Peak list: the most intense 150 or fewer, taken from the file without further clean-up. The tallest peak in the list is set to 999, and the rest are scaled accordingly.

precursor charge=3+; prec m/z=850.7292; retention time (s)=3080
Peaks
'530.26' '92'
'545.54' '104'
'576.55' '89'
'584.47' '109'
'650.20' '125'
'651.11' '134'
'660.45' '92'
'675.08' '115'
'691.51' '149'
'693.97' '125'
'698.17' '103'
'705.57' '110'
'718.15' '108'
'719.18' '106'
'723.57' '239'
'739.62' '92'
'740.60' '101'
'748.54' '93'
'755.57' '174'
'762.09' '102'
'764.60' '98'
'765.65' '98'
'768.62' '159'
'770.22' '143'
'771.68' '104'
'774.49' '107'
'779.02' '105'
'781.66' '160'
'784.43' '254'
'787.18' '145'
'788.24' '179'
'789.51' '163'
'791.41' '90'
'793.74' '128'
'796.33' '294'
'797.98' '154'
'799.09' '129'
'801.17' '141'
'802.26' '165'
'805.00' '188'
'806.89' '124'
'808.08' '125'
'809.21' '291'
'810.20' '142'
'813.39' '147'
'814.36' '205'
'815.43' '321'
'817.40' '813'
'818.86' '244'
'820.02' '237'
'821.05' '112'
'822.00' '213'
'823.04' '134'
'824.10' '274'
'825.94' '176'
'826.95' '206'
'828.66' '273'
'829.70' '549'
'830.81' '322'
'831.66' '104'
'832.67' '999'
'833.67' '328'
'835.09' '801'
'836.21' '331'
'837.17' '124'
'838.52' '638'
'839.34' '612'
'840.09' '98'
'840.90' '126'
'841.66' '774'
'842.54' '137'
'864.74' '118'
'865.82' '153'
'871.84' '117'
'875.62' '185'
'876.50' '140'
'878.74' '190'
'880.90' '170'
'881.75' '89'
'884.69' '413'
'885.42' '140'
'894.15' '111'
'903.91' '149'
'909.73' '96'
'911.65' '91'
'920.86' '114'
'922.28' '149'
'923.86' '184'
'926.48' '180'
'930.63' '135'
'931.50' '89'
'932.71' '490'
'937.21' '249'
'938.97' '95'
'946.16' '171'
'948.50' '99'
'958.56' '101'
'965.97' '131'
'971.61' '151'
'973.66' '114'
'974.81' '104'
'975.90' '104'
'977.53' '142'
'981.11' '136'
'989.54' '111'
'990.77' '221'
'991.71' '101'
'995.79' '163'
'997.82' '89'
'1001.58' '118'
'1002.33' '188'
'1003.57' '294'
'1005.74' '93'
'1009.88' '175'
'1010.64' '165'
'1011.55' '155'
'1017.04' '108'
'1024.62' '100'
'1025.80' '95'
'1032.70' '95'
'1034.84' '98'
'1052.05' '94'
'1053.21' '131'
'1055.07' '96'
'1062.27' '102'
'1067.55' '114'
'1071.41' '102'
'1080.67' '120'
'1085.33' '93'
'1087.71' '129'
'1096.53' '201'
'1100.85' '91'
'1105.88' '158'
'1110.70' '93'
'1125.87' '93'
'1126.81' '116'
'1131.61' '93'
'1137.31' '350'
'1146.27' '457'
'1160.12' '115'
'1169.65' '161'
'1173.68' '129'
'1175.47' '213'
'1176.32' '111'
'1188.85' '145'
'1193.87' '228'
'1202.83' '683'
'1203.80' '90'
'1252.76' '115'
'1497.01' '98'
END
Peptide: SIVNNGHSFNVEFDDSQDN[Deamidated]AVLK
Estimated probability: 80%
Lower-ranked matches: SIVNNGHSFNVEFDDSQ[Deamidated]DNAVLK (prob. 15%)
Peak labels, assuming the first:
- 1202.83: b22^2
- 838.52: b15^2
- 1146.27: b21^2
- 723.57: b13^2
- 1096.53: b20^2
- 946.16: b17^2
- 1169.65: b11
- 797.98: y14^2
- 691.51: y12^2
- 660.45: y6

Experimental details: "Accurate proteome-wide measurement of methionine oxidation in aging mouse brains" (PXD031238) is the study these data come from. Biological source: Mus musculus. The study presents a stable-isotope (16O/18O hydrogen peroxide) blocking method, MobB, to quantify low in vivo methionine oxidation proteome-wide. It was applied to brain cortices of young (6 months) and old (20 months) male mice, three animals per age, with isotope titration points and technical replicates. Experimental condition: strain: C57BL/6; material: brain cortex. For digestion, trypsin was used. The instrument in this experiment was Orbitrap Fusion Lumos; ions were fragmented by CID. Fragment masses are of low resolution, good to about 0.5 m/z.